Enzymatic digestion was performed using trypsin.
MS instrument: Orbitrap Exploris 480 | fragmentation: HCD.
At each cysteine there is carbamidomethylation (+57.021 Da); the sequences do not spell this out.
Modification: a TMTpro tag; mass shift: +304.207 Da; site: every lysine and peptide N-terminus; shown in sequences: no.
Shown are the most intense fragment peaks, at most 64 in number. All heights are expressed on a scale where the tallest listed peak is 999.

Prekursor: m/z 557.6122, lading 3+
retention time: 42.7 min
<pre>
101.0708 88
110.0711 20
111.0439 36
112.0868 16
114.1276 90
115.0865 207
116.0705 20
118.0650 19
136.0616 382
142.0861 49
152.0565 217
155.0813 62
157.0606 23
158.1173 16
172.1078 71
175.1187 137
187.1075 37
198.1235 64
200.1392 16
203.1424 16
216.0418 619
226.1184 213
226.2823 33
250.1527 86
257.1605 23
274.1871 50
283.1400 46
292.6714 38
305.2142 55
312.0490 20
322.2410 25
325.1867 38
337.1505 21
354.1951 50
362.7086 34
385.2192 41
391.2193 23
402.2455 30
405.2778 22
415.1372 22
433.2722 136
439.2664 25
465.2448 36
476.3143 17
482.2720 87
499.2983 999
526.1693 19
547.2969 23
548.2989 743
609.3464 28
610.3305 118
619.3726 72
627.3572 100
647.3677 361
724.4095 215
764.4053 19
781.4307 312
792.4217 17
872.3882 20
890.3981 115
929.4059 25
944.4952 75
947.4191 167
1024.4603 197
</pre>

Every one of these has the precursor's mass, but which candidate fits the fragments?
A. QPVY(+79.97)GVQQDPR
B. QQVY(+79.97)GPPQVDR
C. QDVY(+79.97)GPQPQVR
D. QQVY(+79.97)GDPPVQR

C, namely QDVY(+79.97)GPQPQVR.

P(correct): 0.99
Marked peaks: 175.1187 y1; 274.1871 y2; 402.2455 y3; 499.2983 y4; 250.1527 y4++; 627.3572 y5; 724.4095 y6; 362.7086 y6++; 781.4307 y7; 391.2193 y7++; 1024.4603 y8; 433.2722 b1; 548.2989 b2; 647.3677 b3; 890.3981 b4; 947.4191 b5; 257.1605 y2-NH3; 385.2192 y3-NH3; 482.2720 y4-NH3; 610.3305 y5-NH3; 354.1951 y6-NH3++; 764.4053 y7-NH3; 872.3882 b4-H2O; 929.4059 b5-H2O; 405.2778 a1; 619.3726 a3; 155.0813 int(GP); 198.1235 int(PQ-CO); 226.1184 int(PQ); 283.1400 int(GPQ); 325.1867 int(PQV); 526.1693 int(Y(+79.97)GPQ); 101.0708 imm Q; 112.0868 imm R-NH3; 216.0418 imm Y(ph); 305.2142 cleaved tag